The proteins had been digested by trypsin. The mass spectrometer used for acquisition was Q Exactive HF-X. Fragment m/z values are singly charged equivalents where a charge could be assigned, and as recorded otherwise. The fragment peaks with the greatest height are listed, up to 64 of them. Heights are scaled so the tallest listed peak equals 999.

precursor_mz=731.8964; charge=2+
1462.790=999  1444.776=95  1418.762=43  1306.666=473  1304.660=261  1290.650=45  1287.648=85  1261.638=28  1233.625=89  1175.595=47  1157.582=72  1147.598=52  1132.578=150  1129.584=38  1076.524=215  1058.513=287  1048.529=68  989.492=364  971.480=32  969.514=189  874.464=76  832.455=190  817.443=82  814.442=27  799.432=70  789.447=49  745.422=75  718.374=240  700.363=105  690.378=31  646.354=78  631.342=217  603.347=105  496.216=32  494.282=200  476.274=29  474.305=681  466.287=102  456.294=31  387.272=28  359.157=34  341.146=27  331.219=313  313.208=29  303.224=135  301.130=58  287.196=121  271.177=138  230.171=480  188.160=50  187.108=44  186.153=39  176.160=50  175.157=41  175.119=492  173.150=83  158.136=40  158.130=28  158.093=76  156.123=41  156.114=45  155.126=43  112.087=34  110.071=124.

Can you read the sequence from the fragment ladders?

With a charge of 2+, the precursor at m/z 731.8964 amounts to 1461.778 Da as a neutral molecule.

From the C-terminus, the y series, with water plus one proton (19.018) as its origin:
y1 175.119: +156.101 = R
y3 387.272: +212.153 = maybe L/I + V; order not shown
y4 474.305: +87.033 = S
y6 646.354: +172.049 = maybe D + G; order not shown
y7 745.422: +99.068 = V
y8 832.455: +87.033 = S
y9 969.514: +137.059 = H
y10 1132.578: +163.064 = Y
Gap from the last y ion to MH+: 330.21 = T with the terminal +229.16

With a proton (1.007) as the starting point, the b ladder from the N-terminus reads:
b1 331.219: +330.212 = T with the terminal +229.16
b2 494.282: +163.063 = Y
b3 631.342: +137.060 = H
b4 718.374: +87.032 = S
b5 817.443: +99.069 = V
b6 874.464: +57.021 = G
b7 989.492: +115.028 = D
b8 1076.524: +87.032 = S
b9 1175.595: +99.071 = V
Taking water and the last b ion from MH+ leaves 269.18 = maybe L/I + R; order not shown

b 1175.595 plus y 175.119 differs from the neutral mass plus two protons by 113.08 = L/I

The matching sequence is [TMT6plex]-TYHSVGDSVLR, which has a calculated mass of 1461.778 Da. Caveat: nothing in these steps tells L from I.

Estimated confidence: 99%
Fragment matches:
1462.79	parent
474.31	y(4)
175.12	y(1)
230.17	cleaved tag
989.49	b(7)
331.22	b(1)
1058.51	b(8)-H2O
718.37	b(4)
631.34	b(3)
1076.52	b(8)
494.28	b(2)
832.46	y(8)
969.51	y(9)
1132.58	y(10)
271.18	y(2)-NH3
303.22	a(1)
110.07	immonium H
603.35	a(3)
700.36	b(4)-H2O
466.29	a(2)
817.44	b(5)
646.35	y(6)
874.46	b(6)
158.09	y(1)-NH3
745.42	y(7)
1157.58	b(9)-H2O
799.43	b(5)-H2O
1048.53	a(8)
301.13	internal YH
1147.60	a(9)
789.45	a(5)
1175.60	b(9)
187.11	internal SV
359.16	internal SVGD
112.09	immonium R-NH3
971.48	b(7)-H2O
690.38	a(4)
456.29	y(4)-H2O
476.27	b(2)-H2O
387.27	y(3)
814.44	y(8)-H2O